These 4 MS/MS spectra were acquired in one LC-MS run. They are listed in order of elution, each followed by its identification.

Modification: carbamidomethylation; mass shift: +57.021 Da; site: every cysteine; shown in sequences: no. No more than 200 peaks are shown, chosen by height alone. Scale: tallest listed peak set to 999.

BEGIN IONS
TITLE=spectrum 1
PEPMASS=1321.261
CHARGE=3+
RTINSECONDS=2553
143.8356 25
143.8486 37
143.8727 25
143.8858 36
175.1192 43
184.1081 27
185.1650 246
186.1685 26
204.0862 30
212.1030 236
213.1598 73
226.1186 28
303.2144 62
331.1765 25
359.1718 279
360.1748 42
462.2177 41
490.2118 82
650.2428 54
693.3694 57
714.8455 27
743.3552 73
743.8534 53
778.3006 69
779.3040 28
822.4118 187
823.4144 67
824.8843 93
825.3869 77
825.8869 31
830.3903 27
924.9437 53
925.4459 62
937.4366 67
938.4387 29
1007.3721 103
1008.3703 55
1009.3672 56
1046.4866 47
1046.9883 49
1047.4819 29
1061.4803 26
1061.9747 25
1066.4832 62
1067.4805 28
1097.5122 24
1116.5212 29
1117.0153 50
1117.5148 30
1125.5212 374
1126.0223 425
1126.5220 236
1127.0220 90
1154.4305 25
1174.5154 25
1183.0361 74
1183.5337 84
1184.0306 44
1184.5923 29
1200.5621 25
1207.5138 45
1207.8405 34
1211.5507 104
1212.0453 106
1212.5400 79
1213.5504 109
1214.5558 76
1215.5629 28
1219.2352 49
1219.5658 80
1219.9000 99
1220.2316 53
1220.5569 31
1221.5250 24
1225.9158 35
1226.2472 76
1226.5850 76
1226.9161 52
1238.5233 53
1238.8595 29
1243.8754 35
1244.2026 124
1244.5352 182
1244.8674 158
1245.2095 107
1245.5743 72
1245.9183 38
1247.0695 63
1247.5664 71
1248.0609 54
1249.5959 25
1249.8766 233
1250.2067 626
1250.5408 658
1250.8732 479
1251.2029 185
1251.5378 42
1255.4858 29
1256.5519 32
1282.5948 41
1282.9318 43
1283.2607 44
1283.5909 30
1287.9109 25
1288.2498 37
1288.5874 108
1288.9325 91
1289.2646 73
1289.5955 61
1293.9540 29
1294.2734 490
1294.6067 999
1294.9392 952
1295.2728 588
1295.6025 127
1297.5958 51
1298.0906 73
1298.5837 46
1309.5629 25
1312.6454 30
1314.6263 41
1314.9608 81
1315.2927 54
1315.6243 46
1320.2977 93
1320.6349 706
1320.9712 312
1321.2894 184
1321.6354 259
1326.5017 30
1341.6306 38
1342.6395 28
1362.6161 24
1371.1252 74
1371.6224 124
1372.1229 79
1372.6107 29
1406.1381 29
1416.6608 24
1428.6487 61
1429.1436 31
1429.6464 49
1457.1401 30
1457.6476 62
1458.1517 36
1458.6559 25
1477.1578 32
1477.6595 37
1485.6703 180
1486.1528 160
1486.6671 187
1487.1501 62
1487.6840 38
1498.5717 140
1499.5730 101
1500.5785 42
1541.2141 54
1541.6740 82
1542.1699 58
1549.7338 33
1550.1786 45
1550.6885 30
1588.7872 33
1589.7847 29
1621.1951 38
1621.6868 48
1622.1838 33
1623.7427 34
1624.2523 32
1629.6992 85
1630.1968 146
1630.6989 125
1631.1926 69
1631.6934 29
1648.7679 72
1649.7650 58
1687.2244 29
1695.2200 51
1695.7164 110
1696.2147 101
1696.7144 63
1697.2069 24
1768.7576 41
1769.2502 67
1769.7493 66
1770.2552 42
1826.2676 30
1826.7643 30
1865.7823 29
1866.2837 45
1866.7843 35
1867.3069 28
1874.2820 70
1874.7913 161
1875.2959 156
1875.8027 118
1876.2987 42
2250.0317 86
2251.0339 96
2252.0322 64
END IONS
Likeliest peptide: VIPNFMCQGGDFTAGN(deam)GTGGESIYGSKFEDENFERK selected as M+2 [highly likely]
Bond coverage: 24 of 35; Organism: Arabidopsis thaliana; Observed mass: 3960.761 Da (M+2 peak); Order not shown by the fragments: V1-I2, P3-N4, C7-G9, G17-T18, G19-E21, S22-I23, N32-E34, R35-K36
Interpreted peaks:
y2 303.2144
y5 693.3694
y6 822.4118
y7 937.4366
y8 1066.4832
y9 1213.5504
y10 1341.6306
y11^2 714.8455
y12^2 743.3552
y13 1648.7679
y13^2 824.8843
y15^2 924.9437
y18^2 1046.4866
y20 2250.0317
y20^2 1125.5212
y21^2 1183.0361
y22^2 1211.5507
y23^2 1247.0695
y24^2 1297.5958
y25^2 1371.1252
y26^2 1428.6487
y27^2 1457.1401
y30^2 1629.6992
y31^2 1695.2200
y32^2 1768.7576
y34^3 1249.8766
b2 213.1598
y20-H2O^2 1116.5212
y20-NH3^2 1117.0153
y21-NH3^2 1174.5154
y24-H2O^2 1288.5874
y25-NH3^2 1362.6161
y28-NH3^2 1477.1578
y30-NH3^2 1621.1951
y34-NH3^2 1865.7823
a2 185.1650
int PN-CO 184.1081
int PN 212.1030
int PNF 359.1718
int PNFM 490.2118
int PNFMC 650.2428
int PNFMCQ 778.3006
a2 M+1 186.1685
int PNF M+1 360.1748
y12^2 M+1 743.8534
int PNFMCQ M+1 779.3040
y6 M+1 823.4144
y13^2 M+1 825.3869
y13^2 M+2 825.8869
y15^2 M+1 925.4459
y7 M+1 938.4387
y18^2 M+1 1046.9883
y18^2 M+2 1047.4819
y8 M+1 1067.4805
y20-NH3^2 M+1 1117.5148
y20^2 M+1 1126.0223
y20^2 M+2 1126.5220
y20^2 M+3 1127.0220
y21^2 M+1 1183.5337
y21^2 M+2 1184.0306
y22^2 M+1 1212.0453
y22^2 M+2 1212.5400
y9 M+1 1214.5558
y9 M+2 1215.5629
y23^2 M+1 1247.5664
y23^2 M+2 1248.0609
y34^3 M+1 1250.2067
y34^3 M+2 1250.5408
y34^3 M+3 1250.8732
y24^2 M+1 1298.0906
y24^2 M+2 1298.5837
y10 M+1 1342.6395
y25^2 M+1 1371.6224
y25^2 M+2 1372.1229
y26^2 M+1 1429.1436
y26^2 M+2 1429.6464
y27^2 M+1 1457.6476
y27^2 M+2 1458.1517
y27^2 M+3 1458.6559
y28-NH3^2 M+1 1477.6595
y30-NH3^2 M+1 1621.6868
y30-NH3^2 M+2 1622.1838
y30^2 M+1 1630.1968
y30^2 M+2 1630.6989
y30^2 M+3 1631.1926
y13 M+1 1649.7650
y31^2 M+1 1695.7164
y31^2 M+2 1696.2147
y31^2 M+3 1696.7144
y32^2 M+1 1769.2502
y32^2 M+2 1769.7493
y32^2 M+3 1770.2552
y34-NH3^2 M+1 1866.2837
y34-NH3^2 M+2 1866.7843
y20 M+1 2251.0339
y20 M+2 2252.0322

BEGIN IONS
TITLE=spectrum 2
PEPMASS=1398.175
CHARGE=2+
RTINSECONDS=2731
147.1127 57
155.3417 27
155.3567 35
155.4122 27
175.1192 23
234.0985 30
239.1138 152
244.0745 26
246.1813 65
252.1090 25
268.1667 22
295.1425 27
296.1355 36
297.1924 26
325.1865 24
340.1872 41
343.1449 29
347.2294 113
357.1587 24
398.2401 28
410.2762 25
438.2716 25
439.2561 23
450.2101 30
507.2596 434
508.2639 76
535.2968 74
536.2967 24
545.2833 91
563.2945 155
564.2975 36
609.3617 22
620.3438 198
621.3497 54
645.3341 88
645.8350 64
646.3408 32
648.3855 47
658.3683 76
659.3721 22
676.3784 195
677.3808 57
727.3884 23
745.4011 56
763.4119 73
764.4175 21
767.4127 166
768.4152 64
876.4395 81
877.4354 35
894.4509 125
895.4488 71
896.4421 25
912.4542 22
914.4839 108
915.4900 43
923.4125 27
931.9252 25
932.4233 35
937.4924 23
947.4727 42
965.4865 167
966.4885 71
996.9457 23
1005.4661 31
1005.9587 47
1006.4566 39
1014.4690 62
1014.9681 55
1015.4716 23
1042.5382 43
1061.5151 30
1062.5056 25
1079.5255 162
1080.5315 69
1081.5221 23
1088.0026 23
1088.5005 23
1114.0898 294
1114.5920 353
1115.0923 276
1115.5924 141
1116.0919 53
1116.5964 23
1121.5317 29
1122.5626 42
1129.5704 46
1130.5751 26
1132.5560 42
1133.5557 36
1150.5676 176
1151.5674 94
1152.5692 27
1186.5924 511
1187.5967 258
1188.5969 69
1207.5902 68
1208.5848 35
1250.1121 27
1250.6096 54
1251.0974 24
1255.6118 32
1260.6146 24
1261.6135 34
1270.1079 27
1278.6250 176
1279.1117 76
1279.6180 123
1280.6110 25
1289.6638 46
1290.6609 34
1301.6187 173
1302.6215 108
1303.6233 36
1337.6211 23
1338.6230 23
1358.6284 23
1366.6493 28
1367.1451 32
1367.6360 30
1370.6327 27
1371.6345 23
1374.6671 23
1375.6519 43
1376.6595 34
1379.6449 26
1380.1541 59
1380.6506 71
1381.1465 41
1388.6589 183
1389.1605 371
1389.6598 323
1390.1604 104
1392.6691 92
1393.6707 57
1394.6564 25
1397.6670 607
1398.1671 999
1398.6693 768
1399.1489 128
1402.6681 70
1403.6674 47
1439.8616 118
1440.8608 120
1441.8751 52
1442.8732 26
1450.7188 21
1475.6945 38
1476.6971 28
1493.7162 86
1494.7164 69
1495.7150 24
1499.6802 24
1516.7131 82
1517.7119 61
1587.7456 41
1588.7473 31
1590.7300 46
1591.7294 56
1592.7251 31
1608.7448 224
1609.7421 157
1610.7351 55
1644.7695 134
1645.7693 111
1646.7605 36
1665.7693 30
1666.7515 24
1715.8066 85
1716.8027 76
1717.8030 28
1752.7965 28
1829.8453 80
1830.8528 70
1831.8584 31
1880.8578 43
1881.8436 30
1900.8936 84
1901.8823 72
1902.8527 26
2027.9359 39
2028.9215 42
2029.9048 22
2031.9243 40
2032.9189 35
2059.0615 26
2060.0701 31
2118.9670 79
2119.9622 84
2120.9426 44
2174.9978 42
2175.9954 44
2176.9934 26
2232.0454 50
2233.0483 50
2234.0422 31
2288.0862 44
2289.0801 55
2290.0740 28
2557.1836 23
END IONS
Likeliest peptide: HTGPGILSMANAGANTN(deam)GSQFFICTVK selected as M+1 [highly likely]
Bond coverage: 24 of 26; Observed mass: 2794.335 Da (M+1 peak); Order not shown by the fragments: H1-T2, P4-G5
Interpreted peaks:
y1 147.1127
y2 246.1813
y3 347.2294
y4 507.2596
y5 620.3438
y6 767.4127
y7 914.4839
y8 1042.5382
y9 1129.5704
y10 1186.5924
y11 1301.6187
y12 1402.6681
y13 1516.7131
y14 1587.7456
y15 1644.7695
y16 1715.8066
y17 1829.8453
y18 1900.8936
y19 2031.9243
y20 2118.9670
y21 2232.0454
y24^2 1250.1121
b2 239.1138
b3 296.1355
b5 450.2101
b6 563.2945
b7 676.3784
b8 763.4119
b9 894.4509
b10 965.4865
b11 1079.5255
b12 1150.5676
b13 1207.5902
b14 1278.6250
b15 1392.6691
b16 1493.7162
b17 1608.7448
b18 1665.7693
b19 1752.7965
b20 1880.8578
b21 2027.9359
b21^2 1014.4690
b22 2174.9978
b22^2 1088.0026
b23 2288.0862
y13-NH3 1499.6802
y25-NH3^2 1270.1079
b6-H2O 545.2833
b7-H2O 658.3683
b8-H2O 745.4011
b9-H2O 876.4395
b10-H2O 947.4727
b11-H2O 1061.5151
b11-NH3 1062.5056
b12-H2O 1132.5560
b14-H2O 1260.6146
b15-H2O 1374.6671
b15-NH3 1375.6519
b16-H2O 1475.6945
b17-H2O 1590.7300
b17-NH3 1591.7294
b20-H2O^2 931.9252
b20-NH3^2 932.4233
b21-H2O^2 1005.4661
b21-NH3^2 1005.9587
a6 535.2968
a7 648.3855
a10 937.4924
precursor-H2O^2 1388.6589
precursor-NH3^2 1389.1605
precursor^2 1397.6670
int PGI 268.1667
int FF 295.1425
int GPGI 325.1865
y4 M+1 508.2639
a6 M+1 536.2967
b6 M+1 564.2975
y5 M+1 621.3497
b7-H2O M+1 659.3721
b7 M+1 677.3808
b8 M+1 764.4175
y6 M+1 768.4152
b9-H2O M+1 877.4354
b9 M+1 895.4488
y7 M+1 915.4900
b10 M+1 966.4885
b21-NH3^2 M+1 1006.4566
b21^2 M+1 1014.9681
b21^2 M+2 1015.4716
b11 M+1 1080.5315
b22^2 M+1 1088.5005
y9 M+1 1130.5751
b12-H2O M+1 1133.5557
b12 M+1 1151.5674
b12 M+2 1152.5692
y10 M+1 1187.5967
y10 M+2 1188.5969
b13 M+1 1208.5848
y24^2 M+1 1250.6096
b14-H2O M+1 1261.6135
b14 M+1 1279.6180
b14 M+2 1280.6110
y11 M+1 1302.6215
y11 M+2 1303.6233
b15-NH3 M+1 1376.6595
precursor-NH3^2 M+1 1389.6598
precursor-NH3^2 M+2 1390.1604
b15 M+1 1393.6707
precursor^2 M+1 1398.1671
precursor^2 M+2 1398.6693
y12 M+1 1403.6674
b16-H2O M+1 1476.6971
b16 M+1 1494.7164
b16 M+2 1495.7150
y13 M+1 1517.7119
y14 M+1 1588.7473
b17-NH3 M+1 1592.7251
b17 M+1 1609.7421
b17 M+2 1610.7351
y15 M+1 1645.7693
y15 M+2 1646.7605
y16 M+1 1716.8027
y16 M+2 1717.8030
y17 M+1 1830.8528
y17 M+2 1831.8584
y18 M+1 1901.8823
y19 M+1 2032.9189
y20 M+1 2119.9622
b22 M+1 2175.9954
b22 M+2 2176.9934
y21 M+1 2233.0483
y21 M+2 2234.0422
b23 M+1 2289.0801
b23 M+2 2290.0740

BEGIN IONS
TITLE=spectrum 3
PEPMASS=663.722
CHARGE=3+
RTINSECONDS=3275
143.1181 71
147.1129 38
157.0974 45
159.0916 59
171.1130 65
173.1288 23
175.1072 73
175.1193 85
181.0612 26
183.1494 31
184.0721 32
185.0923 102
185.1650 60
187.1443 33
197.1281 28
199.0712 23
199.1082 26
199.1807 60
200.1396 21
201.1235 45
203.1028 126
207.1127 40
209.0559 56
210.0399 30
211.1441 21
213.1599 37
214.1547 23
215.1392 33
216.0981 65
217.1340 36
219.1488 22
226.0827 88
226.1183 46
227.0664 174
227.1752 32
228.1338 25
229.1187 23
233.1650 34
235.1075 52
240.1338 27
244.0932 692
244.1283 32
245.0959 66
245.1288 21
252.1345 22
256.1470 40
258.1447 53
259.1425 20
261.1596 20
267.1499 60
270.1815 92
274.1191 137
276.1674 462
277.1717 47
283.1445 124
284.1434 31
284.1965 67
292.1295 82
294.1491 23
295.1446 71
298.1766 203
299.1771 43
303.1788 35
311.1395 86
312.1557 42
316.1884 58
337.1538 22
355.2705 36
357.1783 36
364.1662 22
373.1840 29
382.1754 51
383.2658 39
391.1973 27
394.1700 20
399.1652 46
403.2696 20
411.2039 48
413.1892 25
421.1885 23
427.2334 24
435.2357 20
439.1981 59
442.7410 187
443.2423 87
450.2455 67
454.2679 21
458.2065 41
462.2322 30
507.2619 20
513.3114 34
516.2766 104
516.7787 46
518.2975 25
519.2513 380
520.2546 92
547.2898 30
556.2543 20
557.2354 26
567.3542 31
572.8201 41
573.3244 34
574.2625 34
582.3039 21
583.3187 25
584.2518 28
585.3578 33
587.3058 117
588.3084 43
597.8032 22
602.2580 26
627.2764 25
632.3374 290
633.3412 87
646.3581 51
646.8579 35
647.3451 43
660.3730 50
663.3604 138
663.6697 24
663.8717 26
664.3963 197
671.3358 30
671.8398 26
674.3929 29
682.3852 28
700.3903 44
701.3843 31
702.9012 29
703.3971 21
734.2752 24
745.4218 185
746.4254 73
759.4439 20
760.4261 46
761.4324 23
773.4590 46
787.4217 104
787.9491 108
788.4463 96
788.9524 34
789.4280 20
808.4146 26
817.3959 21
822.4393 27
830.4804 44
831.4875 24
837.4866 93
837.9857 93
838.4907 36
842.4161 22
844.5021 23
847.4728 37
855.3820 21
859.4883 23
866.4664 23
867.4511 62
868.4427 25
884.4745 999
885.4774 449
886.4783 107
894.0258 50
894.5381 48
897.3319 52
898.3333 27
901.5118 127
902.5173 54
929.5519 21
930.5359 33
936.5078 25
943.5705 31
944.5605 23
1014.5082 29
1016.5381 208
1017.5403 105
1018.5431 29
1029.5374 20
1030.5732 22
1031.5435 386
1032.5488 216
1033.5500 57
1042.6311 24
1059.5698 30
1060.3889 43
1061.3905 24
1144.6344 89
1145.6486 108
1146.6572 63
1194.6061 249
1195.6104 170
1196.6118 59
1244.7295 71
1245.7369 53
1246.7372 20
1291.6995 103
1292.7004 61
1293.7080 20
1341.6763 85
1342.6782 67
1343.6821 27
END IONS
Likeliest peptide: TTIVGLIFKDGVILGADTR [almost certain]
Bond coverage: 17 of 18; Observed mass: 1988.144 Da; Order not shown by the fragments: none
Interpreted peaks:
y1 175.1193
y2 276.1674
y3 391.1973
y4 462.2322
y5 519.2513
y6 632.3374
y7 745.4218
y9 901.5118
y10 1016.5381
y11 1144.6344
y11^2 572.8201
y12 1291.6995
y12^2 646.3581
y13^2 702.9012
y14^2 759.4439
y15^2 787.9491
y16^2 837.4866
y17^2 894.0258
b2 203.1028
b3 316.1884
b6 585.3578
b11 1145.6486
b12 1244.7295
y2-NH3 259.1425
y3-H2O 373.1840
b2-H2O 185.0923
b3-H2O 298.1766
b5-H2O 454.2679
b6-H2O 567.3542
a2 175.1072
int GL-CO 143.1181
int VG 157.0974
int GL 171.1130
int IV-CO 185.1650
int TI-CO 187.1443
int TI-H2O 197.1281
int LI-CO 199.1807
int IV 213.1599
int TI 215.1392
int LI 227.1752
int IF-CO 233.1650
int GAD 244.0932
int KD 244.1283
int IF 261.1596
int IVG 270.1815
int GLI 284.1965
int LGAD 357.1783
int IVGL 383.2658
int GAD M+1 245.0959
y2 M+1 277.1717
b3-H2O M+1 299.1771
y5 M+1 520.2546
y11^2 M+1 573.3244
y6 M+1 633.3412
y12^2 M+1 646.8579
y13^2 M+1 703.3971
y7 M+1 746.4254
y15^2 M+1 788.4463
y15^2 M+2 788.9524
y16^2 M+1 837.9857
y16^2 M+2 838.4907
y9 M+1 902.5173
y10 M+1 1017.5403
y10 M+2 1018.5431
b11 M+1 1146.6572
b12 M+1 1245.7369
b12 M+2 1246.7372
y12 M+1 1292.7004
y12 M+2 1293.7080

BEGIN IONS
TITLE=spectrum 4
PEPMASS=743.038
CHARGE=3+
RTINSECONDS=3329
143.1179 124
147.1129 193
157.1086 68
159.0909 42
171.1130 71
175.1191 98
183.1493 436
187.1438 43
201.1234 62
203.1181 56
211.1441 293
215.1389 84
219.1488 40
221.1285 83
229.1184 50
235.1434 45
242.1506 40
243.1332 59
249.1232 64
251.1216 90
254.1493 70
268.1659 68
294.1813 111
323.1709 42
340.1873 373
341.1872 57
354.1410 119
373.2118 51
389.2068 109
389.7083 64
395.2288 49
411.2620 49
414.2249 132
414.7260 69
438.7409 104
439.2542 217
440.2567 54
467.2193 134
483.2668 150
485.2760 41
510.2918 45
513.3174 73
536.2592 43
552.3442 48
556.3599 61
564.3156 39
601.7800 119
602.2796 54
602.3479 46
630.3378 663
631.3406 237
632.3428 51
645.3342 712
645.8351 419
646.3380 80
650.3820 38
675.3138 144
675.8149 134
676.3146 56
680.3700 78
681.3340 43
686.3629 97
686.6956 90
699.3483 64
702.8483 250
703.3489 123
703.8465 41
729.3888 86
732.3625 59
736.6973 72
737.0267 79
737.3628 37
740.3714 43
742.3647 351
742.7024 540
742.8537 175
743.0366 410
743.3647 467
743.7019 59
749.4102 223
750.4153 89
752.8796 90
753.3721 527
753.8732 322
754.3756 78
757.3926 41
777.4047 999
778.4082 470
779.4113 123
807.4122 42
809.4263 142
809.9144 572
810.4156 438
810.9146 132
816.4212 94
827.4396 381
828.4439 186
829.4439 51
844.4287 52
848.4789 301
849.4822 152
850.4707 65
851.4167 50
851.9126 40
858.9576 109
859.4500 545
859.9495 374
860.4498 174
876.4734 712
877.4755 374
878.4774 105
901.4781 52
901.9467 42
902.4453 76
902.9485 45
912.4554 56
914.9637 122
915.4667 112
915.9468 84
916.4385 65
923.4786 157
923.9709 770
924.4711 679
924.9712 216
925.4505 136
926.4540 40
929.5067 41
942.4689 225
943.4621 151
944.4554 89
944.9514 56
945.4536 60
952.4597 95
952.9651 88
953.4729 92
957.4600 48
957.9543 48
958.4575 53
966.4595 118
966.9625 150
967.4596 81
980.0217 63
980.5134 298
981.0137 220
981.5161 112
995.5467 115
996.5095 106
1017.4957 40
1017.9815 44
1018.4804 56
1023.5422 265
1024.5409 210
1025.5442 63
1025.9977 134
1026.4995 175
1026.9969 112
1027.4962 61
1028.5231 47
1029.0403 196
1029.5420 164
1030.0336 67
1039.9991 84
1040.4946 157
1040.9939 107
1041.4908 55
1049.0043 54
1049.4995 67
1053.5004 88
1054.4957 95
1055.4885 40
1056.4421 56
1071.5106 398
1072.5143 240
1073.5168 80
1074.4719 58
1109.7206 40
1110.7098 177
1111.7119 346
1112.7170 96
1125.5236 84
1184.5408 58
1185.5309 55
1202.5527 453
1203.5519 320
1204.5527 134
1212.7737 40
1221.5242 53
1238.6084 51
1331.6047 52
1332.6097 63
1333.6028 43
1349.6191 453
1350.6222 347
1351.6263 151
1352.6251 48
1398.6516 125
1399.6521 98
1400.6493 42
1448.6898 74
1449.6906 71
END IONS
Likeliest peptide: RPASAFFVFMEDFRETFK selected as M+2 [almost certain]
Bond coverage: 13 of 17; Observed mass: 2226.092 Da (M+2 peak); Order not shown by the fragments: R1-A5
Interpreted peaks:
y1 147.1129
y2 294.1813
y3 395.2288
y5 680.3700
y6 827.4396
y6^2 414.2249
y7 942.4689
y8 1071.5106
y8^2 536.2592
y9 1202.5527
y9^2 601.7800
y10 1349.6191
y10^2 675.3138
y11 1448.6898
b5 483.2668
b6 630.3378
b7 777.4047
b7^2 389.2068
b8 876.4734
b8^2 438.7409
b9 1023.5422
b12 1398.6516
b14^2 851.4167
b16^2 966.4595
b17^2 1039.9991
y6-H2O 809.4263
y7-NH3 925.4505
y8-H2O 1053.5004
y9-H2O 1184.5408
y10-H2O 1331.6047
y17-H2O^2 1025.9977
b8-NH3 859.4500
b16-H2O^2 957.4600
a7 749.4102
a8 848.4789
a9 995.5467
precursor-NH3^3 736.6973
precursor^3 742.3647
int TF-CO 221.1285
int TF 249.1232
b7^2 M+1 389.7083
y6^2 M+1 414.7260
y9^2 M+1 602.2796
b6 M+1 631.3406
b6 M+2 632.3428
y10^2 M+1 675.8149
y10^2 M+2 676.3146
precursor-NH3^3 M+1 737.0267
precursor-NH3^3 M+2 737.3628
precursor^3 M+1 742.7024
precursor^3 M+2 743.0366
precursor^3 M+3 743.3647
a7 M+1 750.4153
b7 M+1 778.4082
b7 M+2 779.4113
y6 M+1 828.4439
y6 M+2 829.4439
a8 M+1 849.4822
b14^2 M+1 851.9126
b8-NH3 M+1 860.4498
b8 M+1 877.4755
b8 M+2 878.4774
y7-NH3 M+1 926.4540
b16-H2O^2 M+1 957.9543
b16-H2O^2 M+2 958.4575
b16^2 M+1 966.9625
b16^2 M+2 967.4596
b9 M+1 1024.5409
b9 M+2 1025.5442
y17-H2O^2 M+1 1026.4995
y17-H2O^2 M+2 1026.9969
y17-H2O^2 M+3 1027.4962
b17^2 M+1 1040.4946
b17^2 M+2 1040.9939
b17^2 M+3 1041.4908
y8-H2O M+1 1054.4957
y8 M+1 1072.5143
y8 M+2 1073.5168
y9 M+1 1203.5519
y9 M+2 1204.5527
y10-H2O M+1 1332.6097
y10-H2O M+2 1333.6028
y10 M+1 1350.6222
y10 M+2 1351.6263
y10 M+3 1352.6251
b12 M+1 1399.6521
b12 M+2 1400.6493
y11 M+1 1449.6906

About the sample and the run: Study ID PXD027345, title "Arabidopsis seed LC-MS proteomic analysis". The sample is from Arabidopsis thaliana. Recorded for this sample: strain: Columbia-0; material: germinating seeds; genotype: wild type; extract: total protein, chloroform/methanol precipitation, tryptic digest. Protease: trypsin. MS/MS on Q Exactive HF, fragmentation by HCD.